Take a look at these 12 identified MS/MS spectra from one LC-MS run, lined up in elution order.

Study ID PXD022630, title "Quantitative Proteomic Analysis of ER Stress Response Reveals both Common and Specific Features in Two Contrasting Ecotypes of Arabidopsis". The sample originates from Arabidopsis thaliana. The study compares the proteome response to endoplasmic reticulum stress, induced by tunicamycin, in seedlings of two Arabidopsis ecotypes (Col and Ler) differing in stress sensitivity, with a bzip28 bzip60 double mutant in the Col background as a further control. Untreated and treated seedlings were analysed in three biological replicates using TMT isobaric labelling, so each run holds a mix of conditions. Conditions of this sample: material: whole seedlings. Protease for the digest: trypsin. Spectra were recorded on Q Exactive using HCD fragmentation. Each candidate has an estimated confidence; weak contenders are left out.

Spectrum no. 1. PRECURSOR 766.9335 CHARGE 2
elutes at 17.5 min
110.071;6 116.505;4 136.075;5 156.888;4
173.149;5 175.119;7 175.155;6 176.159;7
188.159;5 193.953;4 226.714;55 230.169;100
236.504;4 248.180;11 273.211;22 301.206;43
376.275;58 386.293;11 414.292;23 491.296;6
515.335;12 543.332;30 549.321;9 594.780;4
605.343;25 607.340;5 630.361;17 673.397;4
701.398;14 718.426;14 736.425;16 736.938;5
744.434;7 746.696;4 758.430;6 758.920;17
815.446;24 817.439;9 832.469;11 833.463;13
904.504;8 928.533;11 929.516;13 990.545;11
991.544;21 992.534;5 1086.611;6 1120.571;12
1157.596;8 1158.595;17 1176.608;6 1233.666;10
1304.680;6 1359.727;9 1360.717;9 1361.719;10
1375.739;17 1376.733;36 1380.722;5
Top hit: [TMT6plex]-ALESANLGGDK[TMT6plex] (near certain, 99%)
Molecular formula: C60[13C]8H115N15[15N]2O22 | Backbone bonds with an ion: 9 of 10
Fragment matches: intact tag 230.169; a1 273.211; b1 301.206; y1 376.275; a2 386.293; b2 414.292; y2 491.296; a3 515.335; b3 543.332; y4 605.343; b4 630.361; a5 673.397; b5 701.398; y5 718.426; prec-NH3++ 758.430; b6 815.446; y6 832.469; b7 928.533; y8 990.545; b10 1157.596

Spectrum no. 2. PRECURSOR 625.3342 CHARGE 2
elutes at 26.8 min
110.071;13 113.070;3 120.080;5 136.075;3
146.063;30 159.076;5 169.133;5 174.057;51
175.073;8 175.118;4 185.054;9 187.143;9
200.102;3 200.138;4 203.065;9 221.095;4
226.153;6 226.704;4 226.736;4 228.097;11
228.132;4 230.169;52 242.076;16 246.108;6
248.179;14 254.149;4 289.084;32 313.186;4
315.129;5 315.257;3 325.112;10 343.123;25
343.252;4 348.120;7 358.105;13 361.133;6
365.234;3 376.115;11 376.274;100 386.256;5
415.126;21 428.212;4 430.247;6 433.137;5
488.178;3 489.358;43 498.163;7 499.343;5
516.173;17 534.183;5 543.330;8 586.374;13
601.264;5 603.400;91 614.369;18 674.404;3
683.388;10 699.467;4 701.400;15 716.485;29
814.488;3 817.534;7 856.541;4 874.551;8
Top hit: [Acetyl]-MDSGTINIK[TMT6plex] (near certain, 99%)
Molecular formula: C50[13C]4H93N12[15N]O18S | Backbone bonds with an ion: 8 of 8
Fragment matches: a1 146.063; GT internal 159.076; b1 174.057; DS-CO internal 175.073; DS-H2O internal 185.054; IN-CO internal 200.138; DS internal 203.065; SGT-H2O internal 228.097; IN internal 228.132; intact tag 230.169; SGT internal 246.108; b2 289.084; a3 348.120; b3-H2O 358.105; DSGT internal 361.133; b3 376.115; y1 376.274; b4-H2O 415.126; b4 433.137; y2 489.358; b5-H2O 516.173; b5 534.183; y3-NH3 586.374; y3 603.400; y4 716.485; y5 817.534; y6-H2O 856.541; y6 874.551

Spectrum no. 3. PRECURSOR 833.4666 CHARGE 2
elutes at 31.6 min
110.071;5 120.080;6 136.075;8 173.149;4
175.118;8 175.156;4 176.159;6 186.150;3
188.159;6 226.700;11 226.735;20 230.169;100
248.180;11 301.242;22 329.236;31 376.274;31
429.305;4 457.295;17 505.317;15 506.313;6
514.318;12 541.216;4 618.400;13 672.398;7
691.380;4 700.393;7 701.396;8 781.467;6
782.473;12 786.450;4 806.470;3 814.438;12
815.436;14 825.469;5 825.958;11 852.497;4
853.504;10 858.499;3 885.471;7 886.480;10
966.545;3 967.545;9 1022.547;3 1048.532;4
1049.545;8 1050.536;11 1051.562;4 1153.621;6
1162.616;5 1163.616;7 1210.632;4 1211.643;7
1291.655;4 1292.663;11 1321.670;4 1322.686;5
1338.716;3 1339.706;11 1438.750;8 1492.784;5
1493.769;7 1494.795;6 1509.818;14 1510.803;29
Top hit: [TMT6plex]-VQGWNAYLEK[TMT6plex] (near certain, 99%)
Molecular formula: C72[13C]8H122N16[15N]2O20 | Backbone bonds with an ion: 9 of 9
Fragment matches: imm Y 136.075; intact tag 230.169; a1 301.242; b1 329.236; y1 376.274; a2 429.305; b2 457.295; y2 505.317; y2 iso1 506.313; b3 514.318; y3 618.400; a4 672.398; b4 700.393; y4 781.467; a5 786.450; b5 814.438; y5 852.497; b6 885.471; y6 966.545; b7 1048.532

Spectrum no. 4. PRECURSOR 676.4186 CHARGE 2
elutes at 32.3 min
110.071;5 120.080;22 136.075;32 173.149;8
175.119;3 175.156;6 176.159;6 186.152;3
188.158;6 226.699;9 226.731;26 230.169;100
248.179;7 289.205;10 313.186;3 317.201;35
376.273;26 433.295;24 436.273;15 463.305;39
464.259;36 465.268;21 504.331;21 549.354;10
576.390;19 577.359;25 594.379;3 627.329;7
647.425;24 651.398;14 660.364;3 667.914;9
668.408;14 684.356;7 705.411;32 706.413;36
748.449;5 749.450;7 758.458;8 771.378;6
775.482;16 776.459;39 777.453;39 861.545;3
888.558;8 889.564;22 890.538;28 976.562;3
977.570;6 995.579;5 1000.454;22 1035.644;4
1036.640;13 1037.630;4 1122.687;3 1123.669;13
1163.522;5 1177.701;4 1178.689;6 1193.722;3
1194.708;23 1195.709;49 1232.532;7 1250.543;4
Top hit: [TMT6plex]-SFLQAISK[TMT6plex] (near certain, 99%)
Molecular formula: C57[13C]8H108N12[15N]2O16 | Backbone bonds with an ion: 7 of 7
Fragment matches: imm F 120.080; intact tag 230.169; a1 289.205; LQA internal 313.186; b1 317.201; y1 376.273; a2 436.273; y2 463.305; a3 549.354; y3 576.390; b3 577.359; y4 647.425; prec-NH3++ 667.914; prec-NH3++ iso1 668.408; b4 705.411; y5 775.482; y6 888.558; b7 976.562; y7 1035.644

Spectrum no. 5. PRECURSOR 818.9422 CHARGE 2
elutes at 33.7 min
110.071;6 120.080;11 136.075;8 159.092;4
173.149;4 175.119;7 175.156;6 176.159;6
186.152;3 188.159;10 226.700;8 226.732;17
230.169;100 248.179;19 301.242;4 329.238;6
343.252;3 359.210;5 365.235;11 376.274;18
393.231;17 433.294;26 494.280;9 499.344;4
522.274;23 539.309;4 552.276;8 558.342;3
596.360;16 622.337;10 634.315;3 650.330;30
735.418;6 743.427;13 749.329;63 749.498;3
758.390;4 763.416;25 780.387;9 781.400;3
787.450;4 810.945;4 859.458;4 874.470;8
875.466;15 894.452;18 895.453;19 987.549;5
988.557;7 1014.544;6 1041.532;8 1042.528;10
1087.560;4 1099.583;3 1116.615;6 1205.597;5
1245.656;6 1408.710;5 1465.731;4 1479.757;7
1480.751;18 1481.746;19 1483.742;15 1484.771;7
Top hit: [TMT6plex]-YEQLMFYGK[TMT6plex] (near certain, 99%)
Molecular formula: C72[13C]8H119N13[15N]2O19S | Backbone bonds with an ion: 8 of 8
Fragment matches: imm F 120.080; imm Y 136.075; intact tag 230.169; a1 365.235; y1 376.274; b1 393.231; y2 433.294; y6++ 494.280; b2 522.274; y3 596.360; a3 622.337; b3 650.330; a4 735.418; y4 743.427; b4 763.416; y5 874.470; b5 894.452; b5 iso1 895.453; y6 987.549; b6 1041.532; b6 iso1 1042.528

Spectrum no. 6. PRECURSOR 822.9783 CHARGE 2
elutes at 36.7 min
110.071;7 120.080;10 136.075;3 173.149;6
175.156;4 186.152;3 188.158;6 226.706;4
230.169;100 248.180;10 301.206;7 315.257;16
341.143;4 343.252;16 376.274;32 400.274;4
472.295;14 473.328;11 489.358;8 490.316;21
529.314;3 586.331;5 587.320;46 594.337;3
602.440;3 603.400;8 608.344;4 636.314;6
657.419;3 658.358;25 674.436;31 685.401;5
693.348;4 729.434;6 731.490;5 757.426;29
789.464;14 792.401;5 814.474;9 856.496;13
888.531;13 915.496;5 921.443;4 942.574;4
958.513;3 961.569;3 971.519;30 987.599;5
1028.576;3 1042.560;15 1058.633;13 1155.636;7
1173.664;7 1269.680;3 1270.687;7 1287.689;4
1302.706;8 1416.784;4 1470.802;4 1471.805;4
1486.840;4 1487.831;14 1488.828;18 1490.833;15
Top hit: [TMT6plex]-IEDAVVDALNK[TMT6plex] (near certain, 99%)
Molecular formula: C67[13C]8H127N15[15N]2O23 | Backbone bonds with an ion: 10 of 10
Fragment matches: intact tag 230.169; a1 315.257; b1 343.252; y1 376.274; b2 472.295; y2 490.316; b3 587.320; y3 603.400; b4 658.358; y4 674.436; a5 729.434; b5 757.426; y5 789.464; b6 856.496; y6 888.531; b7 971.519; y7 987.599; b8 1042.560; y8 1058.633; b9 1155.636; y9 1173.664; b10 1269.680; y10 1302.706

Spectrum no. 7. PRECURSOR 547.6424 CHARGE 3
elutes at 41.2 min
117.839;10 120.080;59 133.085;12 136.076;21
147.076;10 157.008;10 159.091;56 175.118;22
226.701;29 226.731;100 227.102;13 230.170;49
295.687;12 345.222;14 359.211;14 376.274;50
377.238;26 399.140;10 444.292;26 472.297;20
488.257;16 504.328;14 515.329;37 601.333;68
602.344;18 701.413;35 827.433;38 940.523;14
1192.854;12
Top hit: [TMT6plex]-ELEPEIWAVGLR (near certain, 99%)
Molecular formula: C73[13C]4H122N17[15N]O21 | Backbone bonds with an ion: 9 of 11
Fragment matches: imm W 159.091; y1 175.118; EP internal 227.102; intact tag 230.170; y3 345.222; b1 359.211; y4 444.292; b2 472.297; y5 515.329; b3 601.333; b3 iso1 602.344; y6 701.413; b5 827.433; b6 940.523

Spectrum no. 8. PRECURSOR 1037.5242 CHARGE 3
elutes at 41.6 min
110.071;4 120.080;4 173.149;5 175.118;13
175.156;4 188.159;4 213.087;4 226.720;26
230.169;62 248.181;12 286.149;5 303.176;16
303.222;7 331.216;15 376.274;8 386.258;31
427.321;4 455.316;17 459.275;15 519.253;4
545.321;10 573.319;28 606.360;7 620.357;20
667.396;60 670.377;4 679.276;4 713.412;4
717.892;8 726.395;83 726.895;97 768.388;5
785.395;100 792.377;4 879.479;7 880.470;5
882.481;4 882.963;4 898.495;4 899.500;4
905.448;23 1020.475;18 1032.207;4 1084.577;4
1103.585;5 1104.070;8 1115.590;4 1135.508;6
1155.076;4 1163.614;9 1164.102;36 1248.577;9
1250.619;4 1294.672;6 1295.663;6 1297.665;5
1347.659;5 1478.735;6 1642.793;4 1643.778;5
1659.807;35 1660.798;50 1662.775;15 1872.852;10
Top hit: [TMT6plex]-TQNPDPK[TMT6plex]PDPSQVLDDILC[Carbamidomethyl]SEQR (near certain, 99%)
Molecular formula: C126[13C]8H218N34[15N]2O46S | Backbone bonds with an ion: 17 of 22
Fragment matches: y1 175.118; PD internal 213.087; intact tag 230.169; y2-NH3 286.149; y2 303.176; a1 303.222; b1 331.216; PK[TMT6plex]-CO internal 427.321; PK[TMT6plex] internal 455.316; b2 459.275; y4 519.253; a3 545.321; b3 573.319; b7++ 620.357; PDPK[TMT6plex] internal 667.396; b4 670.377; y5 679.276; b9-NH3++ 717.892; b9++ 726.395; b9++ iso1 726.895; b5-NH3 768.388; b5 785.395; y6 792.377; PDPK[TMT6plex]PD internal 879.479; PDPK[TMT6plex]PD internal iso1 880.470; y7 905.448; y8 1020.475; b16++ 1103.585; b16++ iso1 1104.070; y9 1135.508; y18-NH3++ 1155.076; y18++ 1163.614; y10 1248.577; y11 1347.659; y14-NH3 1642.793; y14-NH3 iso1 1643.778; y14 1659.807; y14 iso1 1660.798

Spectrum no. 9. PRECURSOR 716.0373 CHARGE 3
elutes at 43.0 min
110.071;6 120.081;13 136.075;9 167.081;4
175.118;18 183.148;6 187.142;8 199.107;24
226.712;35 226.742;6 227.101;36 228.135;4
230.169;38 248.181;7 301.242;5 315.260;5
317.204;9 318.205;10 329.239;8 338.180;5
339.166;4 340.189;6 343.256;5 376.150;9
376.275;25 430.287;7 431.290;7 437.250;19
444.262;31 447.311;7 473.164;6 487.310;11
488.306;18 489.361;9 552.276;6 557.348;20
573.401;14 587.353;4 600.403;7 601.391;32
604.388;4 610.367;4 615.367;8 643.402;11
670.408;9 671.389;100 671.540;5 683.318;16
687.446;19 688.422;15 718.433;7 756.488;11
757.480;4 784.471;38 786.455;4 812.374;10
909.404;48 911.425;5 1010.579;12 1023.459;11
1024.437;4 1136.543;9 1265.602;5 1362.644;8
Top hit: [TMT6plex]-VDINIPELNPEMDVYR (near certain, 99%)
Molecular formula: C92[13C]4H153N22[15N]O30S | Backbone bonds with an ion: 15 of 15
Fragment matches: imm Y 136.075; y1 175.118; PE-CO internal 199.107; PE internal 227.101; IN internal 228.135; intact tag 230.169; a1 301.242; b1 329.239; y2 338.180; IPE internal 340.189; y3 437.250; b2 444.262; PEMD internal 473.164; y4 552.276; b3 557.348; a4 643.402; b4 671.389; y5 683.318; a5 756.488; a5 iso1 757.480; b5 784.471; y6 812.374; y7 909.404; b7 1010.579; y8 1023.459; y9 1136.543; y10 1265.602; y11 1362.644

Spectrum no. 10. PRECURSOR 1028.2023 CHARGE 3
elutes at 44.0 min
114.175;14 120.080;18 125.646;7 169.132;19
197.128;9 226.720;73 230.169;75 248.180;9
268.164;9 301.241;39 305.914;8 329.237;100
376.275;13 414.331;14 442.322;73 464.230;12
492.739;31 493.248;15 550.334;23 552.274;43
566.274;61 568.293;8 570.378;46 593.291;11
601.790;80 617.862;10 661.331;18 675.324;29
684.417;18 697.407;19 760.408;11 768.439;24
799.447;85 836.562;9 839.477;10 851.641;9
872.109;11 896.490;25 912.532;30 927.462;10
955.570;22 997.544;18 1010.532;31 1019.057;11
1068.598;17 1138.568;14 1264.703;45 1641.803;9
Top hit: [TMT6plex]-EHNM[Oxidation]LGGFAFIGEGIPVATGAAFSSK[TMT6plex] (near certain, 99%)
Molecular formula: C134[13C]8H218N32[15N]2O40S | Backbone bonds with an ion: 14 of 25
Fragment matches: imm F 120.080; intact tag 230.169; GIP internal 268.164; y1 376.275; b6++ 464.230; b7++ 492.739; b7++ iso1 493.248; y3 550.334; b8++ 566.274; b3-NH3 593.291; b9++ 601.790; b10++ 675.324; y4 697.407; y5 768.439; y6 839.477; y7 896.490; b6 927.462; y8 997.544; y9 1068.598; b9-CH4SO 1138.568; y11 1264.703; b14-CH4SO 1641.803

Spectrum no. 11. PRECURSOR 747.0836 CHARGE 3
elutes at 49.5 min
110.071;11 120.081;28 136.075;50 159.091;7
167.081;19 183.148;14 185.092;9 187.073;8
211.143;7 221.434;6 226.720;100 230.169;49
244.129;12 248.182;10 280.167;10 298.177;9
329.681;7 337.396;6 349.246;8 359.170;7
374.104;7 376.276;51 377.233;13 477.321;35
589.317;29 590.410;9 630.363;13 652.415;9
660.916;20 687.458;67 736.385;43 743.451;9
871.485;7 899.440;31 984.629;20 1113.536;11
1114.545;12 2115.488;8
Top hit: [TMT6plex]-FPDFYVDAAPSLPITK[TMT6plex] (near certain, 99%)
Molecular formula: C102[13C]8H165N19[15N]2O28 | Backbone bonds with an ion: 10 of 15
Fragment matches: imm F 120.081; imm Y 136.075; PS-H2O internal 167.081; LP-CO internal 183.148; PS internal 185.092; DA internal 187.073; LP internal 211.143; intact tag 230.169; PSL-H2O internal 280.167; PSL internal 298.177; a1 349.246; y1 376.276; b1 377.233; y2 477.321; b3 589.317; y3 590.410; y4 687.458; b4 736.385; b5 899.440; y7 984.629; b7 1113.536; b7 iso1 1114.545

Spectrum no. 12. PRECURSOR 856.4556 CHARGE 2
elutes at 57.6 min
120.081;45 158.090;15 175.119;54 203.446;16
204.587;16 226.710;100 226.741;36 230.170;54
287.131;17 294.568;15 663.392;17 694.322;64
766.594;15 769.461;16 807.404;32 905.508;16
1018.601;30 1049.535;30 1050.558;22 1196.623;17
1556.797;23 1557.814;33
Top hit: [TMT6plex]-DYADILEFLVER (very likely, 90%)
Molecular formula: C76[13C]4H123N16[15N]O24 | Backbone bonds with an ion: 5 of 11
Fragment matches: imm F 120.081; y1-NH3 158.090; y1 175.119; intact tag 230.170; y2-NH3 287.131; y5 663.392; b4 694.322; b5 807.404; y7 905.508; y8 1018.601; b7 1049.535; b8 1196.623